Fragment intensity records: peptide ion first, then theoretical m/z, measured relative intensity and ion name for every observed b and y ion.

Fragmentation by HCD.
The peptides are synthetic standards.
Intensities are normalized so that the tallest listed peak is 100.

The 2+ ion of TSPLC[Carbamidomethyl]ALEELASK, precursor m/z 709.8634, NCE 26
-----
147.1128	3 y1
189.0870	4 b2
234.1448	2 y2
286.1397	1 b3
305.1819	2 y3
399.2238	2 b4
418.2660	1 y4
510.7552	1 y9^2
547.3086	2 y5
567.2972	2 y10^2
615.8235	100 y11^2
659.3396	5 y12^2
676.3512	4 y6
789.4352	4 y7
860.4724	7 y8
1020.5031	11 y9
1133.5870	2 y10
1230.6399	6 y11
-----

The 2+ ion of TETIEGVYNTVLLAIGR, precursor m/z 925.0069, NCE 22
-----
175.1190	15 y1
232.1404	46 y2
332.1452	23 b3
345.2245	22 y3
416.2616	59 y4
529.3456	26 y5
574.2719	23 b5
642.4297	19 y6
730.3618	30 b7
809.9618	29 y15^2
956.5887	29 y9
1119.6521	100 y10
1275.7419	65 y12
1404.7845	43 y13
-----

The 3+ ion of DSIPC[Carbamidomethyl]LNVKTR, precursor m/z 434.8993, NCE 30
-----
175.1190	4 y1
203.0663	8 b2
276.1666	4 y2
309.1901	1 y5^2
365.7321	2 y6^2
404.2616	6 y3
445.7475	18 y7^2
494.2738	100 y8^2
503.3300	5 y4
550.8159	2 y9^2
617.3729	16 y5
730.4570	25 y6
890.4877	25 y7
987.5404	1 y8
-----

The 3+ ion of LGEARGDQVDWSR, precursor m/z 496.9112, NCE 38
-----
171.1128	19 b2
175.1190	50 y1
262.1510	10 y2
300.1554	3 b3
414.2039	4 b8^2
448.2303	69 y3
563.2573	36 y4
595.2891	38 y10^2
659.8104	18 y11^2
662.3256	13 y5
688.3211	100 y12^2
699.3420	15 b7
790.3842	10 y6
827.4006	14 b8
905.4112	4 y7
962.4326	13 y8
-----

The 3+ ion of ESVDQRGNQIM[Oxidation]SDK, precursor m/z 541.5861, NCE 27
-----
147.1128	2 y1
217.0819	5 b2
248.6072	1 y4^2
262.1397	1 y2
305.1493	3 y5^2
349.1718	8 y3
369.1786	2 y6^2
426.2000	2 y7^2
443.7043	2 b8^2
496.2072	26 y4
507.7336	1 b9^2
532.7613	23 y9^2
596.7906	42 y10^2
609.2913	18 y5
637.7933	5 b11^2
654.3041	100 y11^2
703.8383	31 y12^2
737.3498	8 y6
738.8228	1 b13^2
747.3543	10 y13^2
851.3928	2 y7
886.4013	1 b8
908.4142	2 y8
-----